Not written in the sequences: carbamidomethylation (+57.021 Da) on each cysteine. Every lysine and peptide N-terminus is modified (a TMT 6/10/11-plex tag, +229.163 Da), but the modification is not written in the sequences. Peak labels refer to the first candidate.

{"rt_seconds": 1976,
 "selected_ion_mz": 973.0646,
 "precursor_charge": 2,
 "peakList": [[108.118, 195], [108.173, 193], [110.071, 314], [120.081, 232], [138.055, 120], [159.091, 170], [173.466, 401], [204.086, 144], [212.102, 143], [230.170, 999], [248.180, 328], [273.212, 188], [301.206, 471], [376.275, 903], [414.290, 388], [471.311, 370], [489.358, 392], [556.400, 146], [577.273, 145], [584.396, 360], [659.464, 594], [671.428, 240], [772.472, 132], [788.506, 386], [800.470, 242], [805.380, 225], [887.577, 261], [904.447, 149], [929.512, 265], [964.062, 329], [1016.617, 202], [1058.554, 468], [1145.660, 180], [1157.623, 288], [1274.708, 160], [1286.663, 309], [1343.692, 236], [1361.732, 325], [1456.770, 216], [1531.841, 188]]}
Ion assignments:
mz,ion
230.17,cleaved tag
273.21,a1
301.21,b1
376.28,y1
414.29,b2
471.31,b3
489.36,y2
556.40,a4
584.40,b4
659.46,y4
671.43,b5
772.47,a6
788.51,y5
800.47,b6
887.58,y6
929.51,b7
964.06,prec-H2O²⁺
1016.62,y7
1058.55,b8
1145.66,y8
1157.62,b9
1274.71,y9
1286.66,b10
1343.69,b11
1361.73,y10
1456.77,b12
1531.84,y12
Match: ALGLSEEEVEGLLK [99%]
Modifications: only the fixed ones | Backbone bonds with an ion: 13 of 13 | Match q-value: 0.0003 | From protein: Uncharacterized protein (CTHT_0073930, G0SHZ5) | Position in protein: 160-173

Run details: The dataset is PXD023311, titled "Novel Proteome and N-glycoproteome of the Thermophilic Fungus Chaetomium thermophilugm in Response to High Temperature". The biological source of the sample is Thermochaetoides thermophila. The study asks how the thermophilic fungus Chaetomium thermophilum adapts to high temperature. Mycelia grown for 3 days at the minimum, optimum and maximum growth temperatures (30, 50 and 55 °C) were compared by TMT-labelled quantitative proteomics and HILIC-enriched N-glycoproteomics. The sample: strain: CGMCC 3.17990; material: mycelium; medium: CCM medium; time: 3 days growth; temperature: 30, 50 and 55 °C mixed in one TMT set; fraction: 11. Peptides were generated by digestion with trypsin. Instrument: Q Exactive Plus; fragmentation: HCD.